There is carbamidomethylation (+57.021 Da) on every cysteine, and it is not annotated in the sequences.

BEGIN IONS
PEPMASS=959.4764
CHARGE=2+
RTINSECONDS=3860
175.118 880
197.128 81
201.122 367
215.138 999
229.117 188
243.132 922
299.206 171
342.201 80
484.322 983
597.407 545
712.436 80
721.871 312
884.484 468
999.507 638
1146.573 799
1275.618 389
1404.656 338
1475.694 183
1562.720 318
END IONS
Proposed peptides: {"EILSAQ(+0.98)EFDGDN(+0.98)LPIVR": "99%"}
Chemical formula: C84H132N20O31 | Monoisotopic mass: 1916.9367 Da | Share of listed intensity explained: 93% | Backbone bonds with an ion: 12 of 16 | Observed mass: 1916.938 Da | Order not shown by the fragments: E1-I2, G10-D11, P14-V16
Identified fragments: 175.118 = y1, 201.122 = LS internal, 215.138 = a2, 229.117 = N(+0.98)L internal, 243.132 = b2, 484.322 = y4, 597.407 = y5, 712.436 = y6, 884.484 = y8, 999.507 = y9, 1146.573 = y10, 1275.618 = y11, 1404.656 = y12, 1475.694 = y13, 1562.720 = y14

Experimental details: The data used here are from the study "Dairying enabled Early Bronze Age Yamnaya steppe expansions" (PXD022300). Sample details: organism: Homo sapiens; material: dental calculus (ancient). For digestion, trypsin was used. The mass spectrometer was Q Exactive HF.